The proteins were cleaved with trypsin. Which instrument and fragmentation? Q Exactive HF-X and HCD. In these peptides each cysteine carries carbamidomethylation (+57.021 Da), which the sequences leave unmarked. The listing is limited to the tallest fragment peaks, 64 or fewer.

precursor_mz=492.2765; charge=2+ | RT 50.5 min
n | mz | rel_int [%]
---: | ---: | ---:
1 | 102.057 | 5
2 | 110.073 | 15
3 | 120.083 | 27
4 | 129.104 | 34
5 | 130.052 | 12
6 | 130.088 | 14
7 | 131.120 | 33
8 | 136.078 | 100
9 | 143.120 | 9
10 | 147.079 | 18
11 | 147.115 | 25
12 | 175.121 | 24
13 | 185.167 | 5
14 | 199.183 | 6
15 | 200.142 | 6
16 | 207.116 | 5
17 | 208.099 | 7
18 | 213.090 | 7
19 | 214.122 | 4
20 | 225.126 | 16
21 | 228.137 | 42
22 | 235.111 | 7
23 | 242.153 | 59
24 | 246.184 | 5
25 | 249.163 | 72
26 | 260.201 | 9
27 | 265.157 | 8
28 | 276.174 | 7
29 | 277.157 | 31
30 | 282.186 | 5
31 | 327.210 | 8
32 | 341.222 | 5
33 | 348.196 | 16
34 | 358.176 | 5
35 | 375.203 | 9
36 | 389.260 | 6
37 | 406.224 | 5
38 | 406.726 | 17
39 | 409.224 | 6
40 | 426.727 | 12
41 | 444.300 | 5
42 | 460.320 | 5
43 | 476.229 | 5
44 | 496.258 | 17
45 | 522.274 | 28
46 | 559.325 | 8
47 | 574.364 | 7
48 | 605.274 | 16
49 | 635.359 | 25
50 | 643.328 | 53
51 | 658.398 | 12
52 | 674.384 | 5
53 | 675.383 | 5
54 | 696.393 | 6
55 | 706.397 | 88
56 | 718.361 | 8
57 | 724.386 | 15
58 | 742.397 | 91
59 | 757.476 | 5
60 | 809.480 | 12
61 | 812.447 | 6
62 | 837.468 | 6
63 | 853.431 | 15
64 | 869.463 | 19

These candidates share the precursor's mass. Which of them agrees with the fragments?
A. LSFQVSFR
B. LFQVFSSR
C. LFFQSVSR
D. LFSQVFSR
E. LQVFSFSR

Selected: E, LQVFSFSR. b and y ions matched in the spectrum: 3 for A, 3 for B, 1 for C, 3 for D and 7 for E.

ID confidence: firm, 99%
Annotation: y6 at 742.397; b2 at 242.153; y5 at 643.328; immonium F at 120.083; y1 at 175.121; y4 at 496.258; b2-NH3 at 225.126; y6-H2O at 724.386; y7-NH3 at 853.431; y7-H2O++ at 426.727; y3 at 409.224; b3 at 341.222
Likely co-fragmented peptide: GGLVVDVGIR, 2+, precursor 492.80. Ions: b3 at 228.137; y4 at 444.300; y5 at 559.325; y6 at 658.398